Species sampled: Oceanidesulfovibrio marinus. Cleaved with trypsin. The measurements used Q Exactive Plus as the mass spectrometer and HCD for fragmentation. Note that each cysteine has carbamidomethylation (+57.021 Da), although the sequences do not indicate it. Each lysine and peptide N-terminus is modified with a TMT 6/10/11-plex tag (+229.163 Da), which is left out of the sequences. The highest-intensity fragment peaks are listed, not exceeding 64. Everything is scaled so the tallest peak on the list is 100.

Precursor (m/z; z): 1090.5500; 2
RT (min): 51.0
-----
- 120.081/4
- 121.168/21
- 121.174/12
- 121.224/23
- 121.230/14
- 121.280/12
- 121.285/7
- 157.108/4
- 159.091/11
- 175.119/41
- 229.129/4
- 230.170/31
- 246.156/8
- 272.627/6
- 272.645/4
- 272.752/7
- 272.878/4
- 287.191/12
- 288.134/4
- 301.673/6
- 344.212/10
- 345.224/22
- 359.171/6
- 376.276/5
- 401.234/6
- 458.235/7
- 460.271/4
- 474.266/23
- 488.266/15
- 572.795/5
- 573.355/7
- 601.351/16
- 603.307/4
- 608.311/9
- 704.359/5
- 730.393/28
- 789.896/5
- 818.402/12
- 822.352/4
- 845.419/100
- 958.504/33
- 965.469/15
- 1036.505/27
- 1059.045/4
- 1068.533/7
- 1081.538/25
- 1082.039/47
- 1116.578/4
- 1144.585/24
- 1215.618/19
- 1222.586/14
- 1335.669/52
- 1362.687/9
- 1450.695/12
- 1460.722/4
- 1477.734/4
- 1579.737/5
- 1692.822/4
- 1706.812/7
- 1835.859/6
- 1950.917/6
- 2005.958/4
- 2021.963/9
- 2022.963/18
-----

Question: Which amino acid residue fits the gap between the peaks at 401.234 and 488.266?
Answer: Between the peaks lies a gap of 87.032, matching serine (S), for which the residue mass is 87.032.

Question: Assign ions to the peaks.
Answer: y_1 +R = 175.119, y_2 +A = 246.156, y_3 +V = 345.224, y_4 +E = 474.266, y_5 +E = 603.307, y_6 +T = 704.359, y_7 +N = 818.402, y_8 +F = 965.469, y_9 +A = 1036.505, y_10 +W = 1222.586, y_11 +L = 1335.669, y_12 +D = 1450.695, y_13 +E = 1579.737, y_14 +L = 1692.822, b_1 +G = 287.191, b_2 +G = 344.212, b_3 +G = 401.234, b_4 +S = 488.266, b_5 +L = 601.351, b_6 +E = 730.393, b_7 +D = 845.419, b_8 +L = 958.504, b_9 +W = 1144.585, b_10 +A = 1215.618, b_11 +F = 1362.687, b_14 +NTE = 1706.812, b_15 +E = 1835.859, b_17 +VA = 2005.958, y_1-H2O = 157.108, y_2-NH3 = 229.129, a_4 = 460.271, a_5 = 573.355, precursor-H2O++ = 1081.538, precursor-NH3++ = 1082.039, immonium F = 120.081, immonium W = 159.091, whole tag = 230.170

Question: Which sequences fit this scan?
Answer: GGGSLEDLWAFNTEEVAR
Reliability: 99%